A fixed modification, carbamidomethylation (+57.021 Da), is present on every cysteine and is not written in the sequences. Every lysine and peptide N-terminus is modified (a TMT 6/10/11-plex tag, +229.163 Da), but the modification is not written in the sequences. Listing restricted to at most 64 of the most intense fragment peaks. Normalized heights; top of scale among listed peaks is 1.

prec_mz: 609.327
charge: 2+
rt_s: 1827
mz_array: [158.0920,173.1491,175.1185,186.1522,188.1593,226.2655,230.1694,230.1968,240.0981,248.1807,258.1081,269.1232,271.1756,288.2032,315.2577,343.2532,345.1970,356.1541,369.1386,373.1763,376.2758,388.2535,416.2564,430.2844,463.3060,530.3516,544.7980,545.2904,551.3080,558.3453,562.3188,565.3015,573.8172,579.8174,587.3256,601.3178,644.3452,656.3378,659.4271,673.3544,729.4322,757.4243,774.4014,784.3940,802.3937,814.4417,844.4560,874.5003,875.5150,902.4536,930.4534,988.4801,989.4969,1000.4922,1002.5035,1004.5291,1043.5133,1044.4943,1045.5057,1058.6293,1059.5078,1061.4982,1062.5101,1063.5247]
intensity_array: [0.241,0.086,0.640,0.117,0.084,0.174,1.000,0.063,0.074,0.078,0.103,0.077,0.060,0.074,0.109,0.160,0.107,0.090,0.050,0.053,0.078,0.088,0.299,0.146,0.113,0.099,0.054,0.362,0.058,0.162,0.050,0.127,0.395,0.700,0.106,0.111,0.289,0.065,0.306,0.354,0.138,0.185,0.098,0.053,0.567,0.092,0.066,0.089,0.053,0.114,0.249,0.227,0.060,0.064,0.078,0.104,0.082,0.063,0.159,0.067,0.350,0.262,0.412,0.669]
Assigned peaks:
ion	m/z
y1-17	158.0920
y1	175.1185
intact tag	230.1694
y2-17	271.1756
y2	288.2032
a1	388.2535
b1	416.2564
b2	545.2904
y5-17	656.3378
b3	673.3544
a4	774.4014
b4-18	784.3940
b4	802.3937
a5	902.4536
b5	930.4534
Proposed sequence: WEQEQIR, confident
Molecular formula: C51[13C]4H85N14[15N]O16
Calculated mass: 1216.6403 Da
Backbone bonds with an ion: 6 of 6
Species: Homo sapiens

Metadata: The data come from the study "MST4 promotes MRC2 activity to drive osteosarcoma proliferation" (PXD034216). Source organism: Homo sapiens. Experimental condition: strain: SaOS-2; material: osteosarcoma cells; tmt mix: MST4 overexpression and empty vector control, three replicates each. The protein sample was treated with trypsin for digestion. Instrument = Orbitrap Fusion; fragmentation = HCD.